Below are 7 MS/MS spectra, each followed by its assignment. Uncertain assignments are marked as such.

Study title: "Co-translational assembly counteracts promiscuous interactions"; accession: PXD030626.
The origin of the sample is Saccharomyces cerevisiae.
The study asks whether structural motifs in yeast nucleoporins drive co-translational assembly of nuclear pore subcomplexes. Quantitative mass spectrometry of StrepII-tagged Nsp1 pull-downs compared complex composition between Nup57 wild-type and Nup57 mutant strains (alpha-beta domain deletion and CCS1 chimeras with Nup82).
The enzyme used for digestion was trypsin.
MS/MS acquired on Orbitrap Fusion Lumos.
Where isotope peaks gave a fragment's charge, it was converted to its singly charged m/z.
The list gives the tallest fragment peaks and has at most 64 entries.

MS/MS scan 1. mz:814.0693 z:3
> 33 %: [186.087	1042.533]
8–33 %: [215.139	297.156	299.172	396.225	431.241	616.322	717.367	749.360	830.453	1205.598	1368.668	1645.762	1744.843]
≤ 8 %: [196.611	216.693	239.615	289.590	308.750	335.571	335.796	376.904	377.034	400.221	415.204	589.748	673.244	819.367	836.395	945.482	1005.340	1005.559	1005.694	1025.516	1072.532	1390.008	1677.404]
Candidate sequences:
- GQLTPAQVYNYYPDLTNAHFK - 0.99
Annotation:
431.241 → y3
616.322 → y5
717.367 → y6
830.453 → y7
945.482 → y8
1042.533 → y9
1205.598 → y10
1368.668 → y11
1645.762 → y13
1744.843 → y14
186.087 → b2
299.172 → b3
400.221 → b4
1025.516 → y9-NH3
215.139 → internal-LT
297.156 → internal-PAQ
396.225 → internal-PAQV

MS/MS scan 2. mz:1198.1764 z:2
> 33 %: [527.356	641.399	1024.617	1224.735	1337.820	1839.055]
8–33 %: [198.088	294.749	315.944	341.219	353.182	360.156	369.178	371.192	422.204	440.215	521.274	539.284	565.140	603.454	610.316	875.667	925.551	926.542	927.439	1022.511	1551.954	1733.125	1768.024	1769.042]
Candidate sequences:
- EIQSVASETLISIVNAVNPVAIK - 0.90
Annotation:
527.356 → y5
641.399 → y6
925.551 → y9
1024.617 → y10
1224.735 → y12
1337.820 → y13
1551.954 → y15
1768.024 → y17
1839.055 → y18
371.192 → b3
353.182 → b3-H2O
440.215 → b4-H2O
539.284 → b5-H2O
610.316 → b6-H2O
927.439 → b9-H2O

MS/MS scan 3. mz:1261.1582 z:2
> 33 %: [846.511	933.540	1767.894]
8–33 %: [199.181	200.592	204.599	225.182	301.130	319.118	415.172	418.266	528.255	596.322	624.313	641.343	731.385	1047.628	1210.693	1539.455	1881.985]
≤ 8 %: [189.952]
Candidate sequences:
- ILNNWIGGGSADNYISPFAITGLK - 0.60
Annotation:
418.266 → y4
846.511 → y8
933.540 → y9
1767.894 → y18
641.343 → b5
624.313 → b5-NH3
199.181 → a2
301.130 → internal-NW
415.172 → internal-NNW
528.255 → internal-LNNW

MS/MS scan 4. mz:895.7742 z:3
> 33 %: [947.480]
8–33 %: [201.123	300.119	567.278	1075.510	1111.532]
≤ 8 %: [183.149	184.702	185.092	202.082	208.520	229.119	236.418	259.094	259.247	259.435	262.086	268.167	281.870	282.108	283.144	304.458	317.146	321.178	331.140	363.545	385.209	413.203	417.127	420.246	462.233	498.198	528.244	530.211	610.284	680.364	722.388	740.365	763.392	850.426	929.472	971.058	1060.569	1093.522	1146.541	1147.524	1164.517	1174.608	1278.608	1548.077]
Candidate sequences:
- DIDDALNM(ox)LFLFSNLPSTNQVSSK - 0.90
Annotation:
321.178 → y3
420.246 → y4
763.392 → y7
850.426 → y8
947.480 → y9
1060.569 → y10
1174.608 → y11
229.119 → b2
530.211 → b5
1164.517 → b10
929.472 → y9-H2O
201.123 → a2
185.092 → internal-PS
202.082 → internal-SN
262.086 → internal-NM(ox)
462.233 → internal-LFSN
528.244 → internal-PSTNQ

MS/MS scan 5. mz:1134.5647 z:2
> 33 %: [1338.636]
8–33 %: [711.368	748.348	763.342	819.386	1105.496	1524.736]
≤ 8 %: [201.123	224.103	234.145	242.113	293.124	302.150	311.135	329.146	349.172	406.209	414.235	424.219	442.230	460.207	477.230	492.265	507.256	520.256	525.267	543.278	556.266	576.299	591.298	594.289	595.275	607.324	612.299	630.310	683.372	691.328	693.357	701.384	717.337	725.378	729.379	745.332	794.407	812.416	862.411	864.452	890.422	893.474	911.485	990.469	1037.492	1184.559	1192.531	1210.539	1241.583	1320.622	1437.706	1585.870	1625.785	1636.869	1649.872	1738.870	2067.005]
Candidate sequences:
- (ac)-MDTLEPTAVDTHVSAEQILR - 0.60
Annotation:
1636.869 → y15
711.368 → y13-NH3^2+

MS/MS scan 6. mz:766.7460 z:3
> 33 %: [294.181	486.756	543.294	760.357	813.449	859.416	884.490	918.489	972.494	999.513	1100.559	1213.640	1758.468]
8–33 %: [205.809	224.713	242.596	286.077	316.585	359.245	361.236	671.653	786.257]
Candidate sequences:
- QLTDSTGGVLLLTDAFSTAIFK - 0.90
Annotation:
294.181 → y2
813.449 → y7
884.490 → y8
999.513 → y9
1100.559 → y10
1213.640 → y11
859.416 → b9
972.494 → b10

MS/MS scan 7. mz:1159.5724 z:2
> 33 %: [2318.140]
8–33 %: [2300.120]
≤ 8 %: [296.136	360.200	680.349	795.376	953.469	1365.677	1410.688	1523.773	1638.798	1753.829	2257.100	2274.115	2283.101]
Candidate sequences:
- TGHIRDDISIQEYLTSEANR - 0.90
Annotation:
360.200 → y3
953.469 → y8
1410.688 → y12
1523.773 → y13
1638.798 → y14
1753.829 → y15
296.136 → b3
680.349 → b6
795.376 → b7
1365.677 → b12
2318.140 → parent